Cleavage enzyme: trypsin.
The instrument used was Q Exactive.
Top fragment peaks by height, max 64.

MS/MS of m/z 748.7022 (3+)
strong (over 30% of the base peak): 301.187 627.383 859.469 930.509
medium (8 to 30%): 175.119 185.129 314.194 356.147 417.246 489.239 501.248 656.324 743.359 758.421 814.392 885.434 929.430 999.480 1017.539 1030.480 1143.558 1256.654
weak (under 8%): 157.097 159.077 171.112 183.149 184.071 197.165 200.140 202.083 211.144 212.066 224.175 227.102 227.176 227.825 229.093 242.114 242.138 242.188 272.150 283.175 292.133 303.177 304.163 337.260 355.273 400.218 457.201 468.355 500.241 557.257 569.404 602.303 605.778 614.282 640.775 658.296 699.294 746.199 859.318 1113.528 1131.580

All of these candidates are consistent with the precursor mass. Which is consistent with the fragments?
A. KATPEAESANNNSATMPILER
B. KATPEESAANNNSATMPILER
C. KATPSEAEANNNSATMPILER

Choice B, KATPEESAANNNSATMPILER. b and y ions matched: 19 for A, 21 for B and 19 for C.

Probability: 0.99
What each peak is:
- 627.383: y5
- 859.469: y7
- 930.509: y8
- 301.187: b3
- 758.421: y6
- 1017.539: y9
- 885.434: b9
- 175.119: y1
- 314.194: y5(2+)
- 814.392: b8
- 999.480: b10
- 417.246: y3
- 356.147: int PEE
- 743.359: b7
- 656.324: b6
- 183.149: int PI-28
- 200.140: b2
- 1131.580: y10
- 227.102: int PE
- 229.093: int NN
- 605.778: b12-17(2+)
- 1113.528: b11
- 202.083: int NS
- 304.163: y2
- 500.241: b10(2+)
- 400.218: y3-17
- 614.282: b12(2+)
- 159.077: int SA
- 557.257: b11(2+)
- 211.144: int PI
- 227.176: int IL
- 283.175: b3-18
- 184.071: int NS-18